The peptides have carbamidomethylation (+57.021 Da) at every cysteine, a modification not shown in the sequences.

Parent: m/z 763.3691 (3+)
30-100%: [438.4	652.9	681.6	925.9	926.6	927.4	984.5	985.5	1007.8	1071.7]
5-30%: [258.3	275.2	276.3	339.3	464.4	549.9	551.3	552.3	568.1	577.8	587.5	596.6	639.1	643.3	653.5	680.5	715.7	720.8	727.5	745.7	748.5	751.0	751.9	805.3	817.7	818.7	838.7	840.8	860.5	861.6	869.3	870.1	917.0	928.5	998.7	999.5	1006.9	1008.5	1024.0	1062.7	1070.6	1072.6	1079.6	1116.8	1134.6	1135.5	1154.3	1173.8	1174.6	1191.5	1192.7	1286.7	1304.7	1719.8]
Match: EINMKEFIEGLGCSELYQK 99%
Elemental formula: C100H158N24O33S2 | Mass error: -0.4 ppm | Share of listed intensity explained: 67% | Order not shown by the fragments: E1-I2, N3-E9, C13-S14
Peak annotations: y(2) (275.2), y(3) (438.4), y(4) (551.3), y(5) (680.5), y(7) (927.4), y(7)²⁺ (464.4), y(8) (984.5), y(10) (1154.3), y(10)²⁺ (577.8), y(17)²⁺ (1024.0), b(9) (1134.6), b(9)²⁺ (568.1), b(10) (1191.5), b(10)²⁺ (596.6), b(11) (1304.7), b(11)²⁺ (652.9), b(12)²⁺ (681.6), b(14)²⁺ (805.3), b(15)²⁺ (869.3), b(16)²⁺ (925.9), b(17)²⁺ (1007.8), b(18)²⁺ (1071.7), y(2)-NH3 (258.3), y(9)-H2O (1079.6), b(3)-H2O (339.3), b(6)-H2O (727.5), b(10)-H2O²⁺ (587.5), b(11)-H2O (1286.7), b(15)-H2O (1719.8), b(15)-H2O²⁺ (860.5), b(16)-H2O²⁺ (917.0), b(17)-H2O²⁺ (998.7), b(18)-H2O²⁺ (1062.7), y(4) M+1 (552.3), y(7) M+1 (928.5), y(8) M+1 (985.5)

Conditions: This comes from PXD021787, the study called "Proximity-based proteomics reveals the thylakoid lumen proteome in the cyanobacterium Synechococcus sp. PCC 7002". The study covers Synechococcus sp. and Picosynechococcus sp. PCC 7002. Experimental condition: strain: PCC 7002; material: cells; medium: A+ medium, 37 °C, continuous light; treatment: biotin-phenol 2.5 mM 30 min then H2O2 10 mM 1 min (APEX2 labelling); extract: streptavidin enrichment of biotinylated proteins, on-bead trypsin digest. The digestion used trypsin. Recorded on Q Exactive HF-X. MS2 resolution: low (0.5 m/z tolerance).